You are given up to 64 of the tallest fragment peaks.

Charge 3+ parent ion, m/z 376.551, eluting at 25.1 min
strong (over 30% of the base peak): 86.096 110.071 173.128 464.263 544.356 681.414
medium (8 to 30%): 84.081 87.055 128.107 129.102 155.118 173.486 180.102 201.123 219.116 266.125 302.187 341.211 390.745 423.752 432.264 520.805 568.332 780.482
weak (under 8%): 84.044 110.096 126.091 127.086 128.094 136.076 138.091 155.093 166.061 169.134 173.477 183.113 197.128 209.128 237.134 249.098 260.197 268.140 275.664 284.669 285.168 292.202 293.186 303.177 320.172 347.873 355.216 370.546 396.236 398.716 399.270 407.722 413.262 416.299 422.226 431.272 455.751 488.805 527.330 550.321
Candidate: SLM[Oxidation]VHQRKL (prob. 99%)
Modified residues: oxidation on M3 | Elemental formula: C48H86N16O13S | Calculated mass: 1126.6281 Da | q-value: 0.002 | Taxon: Homo sapiens | Neutral mass: 1126.631 Da | Residues whose order the peaks leave open: K8-L9
Fragment annotation: 260.20 y(2); 416.30 y(3); 544.36 y(4); 681.41 y(5); 341.21 y(5)²⁺; 780.48 y(6); 390.75 y(6)²⁺; 464.26 y(7)²⁺; 520.81 y(8)²⁺; 201.12 b(2); 399.27 y(3)-NH3; 527.33 y(4)-NH3; 432.26 y(7)-CH4SO²⁺; 455.75 y(7)-NH3²⁺; 488.81 y(8)-CH4SO²⁺; 183.11 b(2)-H2O; 173.13 a(2); 355.22 precursor-CH4SO³⁺; 370.55 precursor-H2O³⁺; 237.13 int VH; 266.13 int HQ; 285.17 int QR; 413.26 int QRK; 422.23 int HQR; 550.32 int HQRK; 84.04 imm(Q-NH3); 84.08 imm(K-NH3); 86.10 imm(L/I); 110.07 imm(H)

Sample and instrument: The sample comes from Homo sapiens. Recorded for this sample: run type: fraction series; strain: SK-N-MC expressing HLA-A*02:01; material: cells; health: Ewing sarcoma; treatment: interferon gamma; dose: 100 IU/mL; time: 24 h; extract: HLA class I peptides (bb7.2 immunoprecipitation); fraction: 5. These are peptides measured without any protease digest. Recorded with HCD fragmentation (instrument: Orbitrap Fusion).